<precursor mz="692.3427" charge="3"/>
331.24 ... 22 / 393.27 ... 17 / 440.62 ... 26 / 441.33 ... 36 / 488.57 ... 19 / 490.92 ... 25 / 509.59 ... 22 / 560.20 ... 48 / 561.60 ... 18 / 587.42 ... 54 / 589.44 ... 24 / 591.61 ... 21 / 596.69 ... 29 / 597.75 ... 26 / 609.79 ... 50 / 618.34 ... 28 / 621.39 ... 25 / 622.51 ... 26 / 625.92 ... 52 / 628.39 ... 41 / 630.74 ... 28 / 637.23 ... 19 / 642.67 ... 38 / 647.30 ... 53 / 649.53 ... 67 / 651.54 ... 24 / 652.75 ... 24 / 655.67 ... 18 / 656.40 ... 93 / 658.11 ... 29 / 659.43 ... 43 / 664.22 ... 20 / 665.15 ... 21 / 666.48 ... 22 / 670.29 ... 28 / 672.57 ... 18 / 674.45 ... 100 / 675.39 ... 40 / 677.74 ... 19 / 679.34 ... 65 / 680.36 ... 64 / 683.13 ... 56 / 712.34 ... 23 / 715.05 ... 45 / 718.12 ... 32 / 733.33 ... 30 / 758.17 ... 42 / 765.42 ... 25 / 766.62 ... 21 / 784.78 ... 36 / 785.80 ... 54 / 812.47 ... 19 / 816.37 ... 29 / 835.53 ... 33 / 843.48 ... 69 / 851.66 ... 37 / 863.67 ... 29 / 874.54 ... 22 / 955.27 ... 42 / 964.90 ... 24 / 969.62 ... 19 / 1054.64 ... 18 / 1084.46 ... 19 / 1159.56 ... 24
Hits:
  VGSSNVEEEVEVVASAVDQK 0.90
Modified residues: none; Molecular formula: C86H143N23O36; Precursor neutral mass: 2074.006 Da; Residues the ladder does not order: V1-S4, V6-E8, E9-E11, A16-V17, D18-Q19
Ion assignments: [(560.20, "y5"), (647.30, "y6"), (718.12, "y7"), (637.23, "y12²⁺"), (816.37, "y15²⁺"), (331.24, "b4"), (1159.56, "b11"), (679.34, "b13²⁺"), (715.05, "b14²⁺"), (758.17, "b15²⁺"), (843.48, "b17²⁺"), (964.90, "b19²⁺"), (670.29, "b13-H2O²⁺"), (784.78, "b16-H2O²⁺")]

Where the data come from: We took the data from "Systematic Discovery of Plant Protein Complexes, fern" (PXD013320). The sample derives from Ceratopteris richardii. Experimental condition: run type: fraction series; material: frond extract; extract: native extract, size exclusion chromatography. The peptides result from digestion with trypsin. These spectra were measured on Orbitrap Fusion. Fragment m/z values are accurate only to about 0.5.